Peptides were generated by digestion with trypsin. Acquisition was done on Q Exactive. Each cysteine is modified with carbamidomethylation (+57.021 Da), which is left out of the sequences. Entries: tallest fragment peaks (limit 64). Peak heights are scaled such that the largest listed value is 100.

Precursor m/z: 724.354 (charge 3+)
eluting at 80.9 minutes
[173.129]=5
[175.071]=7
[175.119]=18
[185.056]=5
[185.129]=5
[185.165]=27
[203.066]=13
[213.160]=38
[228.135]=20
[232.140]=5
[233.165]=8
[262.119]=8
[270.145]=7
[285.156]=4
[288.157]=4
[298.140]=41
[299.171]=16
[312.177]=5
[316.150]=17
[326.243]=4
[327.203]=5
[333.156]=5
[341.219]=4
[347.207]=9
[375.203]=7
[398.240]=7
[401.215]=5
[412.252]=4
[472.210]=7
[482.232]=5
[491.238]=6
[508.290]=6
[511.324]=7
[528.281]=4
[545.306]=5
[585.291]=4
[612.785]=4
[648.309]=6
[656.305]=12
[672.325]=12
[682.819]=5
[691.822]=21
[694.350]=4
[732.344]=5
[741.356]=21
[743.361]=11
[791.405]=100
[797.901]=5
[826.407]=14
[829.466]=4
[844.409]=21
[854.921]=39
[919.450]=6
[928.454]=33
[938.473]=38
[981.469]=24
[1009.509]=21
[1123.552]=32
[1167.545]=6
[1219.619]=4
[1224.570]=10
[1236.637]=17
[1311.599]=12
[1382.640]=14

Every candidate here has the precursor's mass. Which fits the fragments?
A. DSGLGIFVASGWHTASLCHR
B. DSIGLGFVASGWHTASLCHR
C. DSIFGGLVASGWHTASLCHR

C (DSIFGGLVASGWHTASLCHR). Match counts for b and y ions: 18 for A, 20 for B and 23 for C.

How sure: confident
Annotation: 175.071 is a2; 175.119 is y1; 185.056 is b2-18; 185.165 is int. LV-28; 203.066 is b2; 213.160 is int. LV; 228.135 is int. GGL; 262.119 is int. FGG; 288.157 is a3; 298.140 is b3-18; 312.177 is y2; 316.150 is b3; 327.203 is int. GGLV; 341.219 is int. GLVA; 375.203 is int. IFGG; 472.210 is y3; 482.232 is y8-18^2+; 491.238 is y8^2+; 585.291 is y4; 612.785 is y10^2+; 656.305 is y11^2+; 672.325 is y5; 682.819 is y12-18^2+; 691.822 is y12^2+; 741.356 is y13^2+; 743.361 is y6; 797.901 is y14^2+; 826.407 is y15^2+; 844.409 is y7; 854.921 is y16^2+; 919.450 is y17-18^2+; 928.454 is y17^2+; 981.469 is y8; 1167.545 is y9; 1224.570 is y10; 1311.599 is y11; 1382.640 is y12